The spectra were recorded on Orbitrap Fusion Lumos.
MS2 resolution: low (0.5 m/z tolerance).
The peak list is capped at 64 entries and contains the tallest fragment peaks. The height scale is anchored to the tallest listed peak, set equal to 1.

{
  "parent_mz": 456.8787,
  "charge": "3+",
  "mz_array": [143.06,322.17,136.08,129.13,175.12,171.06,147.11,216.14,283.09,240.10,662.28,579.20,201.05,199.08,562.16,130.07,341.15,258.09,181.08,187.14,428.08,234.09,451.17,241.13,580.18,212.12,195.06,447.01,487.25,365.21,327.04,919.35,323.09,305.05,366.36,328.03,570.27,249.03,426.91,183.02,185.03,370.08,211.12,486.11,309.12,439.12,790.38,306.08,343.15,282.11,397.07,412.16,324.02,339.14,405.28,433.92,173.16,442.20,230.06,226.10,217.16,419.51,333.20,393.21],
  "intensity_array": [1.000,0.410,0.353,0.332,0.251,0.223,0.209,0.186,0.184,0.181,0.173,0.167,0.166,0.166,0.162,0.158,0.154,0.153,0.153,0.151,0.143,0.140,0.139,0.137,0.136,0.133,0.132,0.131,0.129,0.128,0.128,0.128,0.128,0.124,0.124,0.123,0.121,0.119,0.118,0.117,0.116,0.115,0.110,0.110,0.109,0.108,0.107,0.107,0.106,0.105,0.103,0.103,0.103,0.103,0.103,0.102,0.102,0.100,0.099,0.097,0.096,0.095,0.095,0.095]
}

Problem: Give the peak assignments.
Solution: [(175.12, "y1 +R"), (322.17, "y2 +F"), (451.17, "y3 +E"), (226.10, "y3(2+)"), (579.20, "y4 +Q"), (171.06, "b2 +GI"), (790.38, "b7"), (240.10, "b3-H2O"), (143.06, "a2"), (230.06, "a3"), (258.09, "b3 or b5(2+)")]

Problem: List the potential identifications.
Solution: GISQEQM[Oxidation]QEFR
Assignment confidence: 99%

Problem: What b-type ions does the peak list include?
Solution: b2 and b7.

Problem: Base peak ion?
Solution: m/z 143.06 is identified as a2, representing the first 2 residues (GI), charge 1+, minus CO.

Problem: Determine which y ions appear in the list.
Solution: y1, y2, y3 and y4.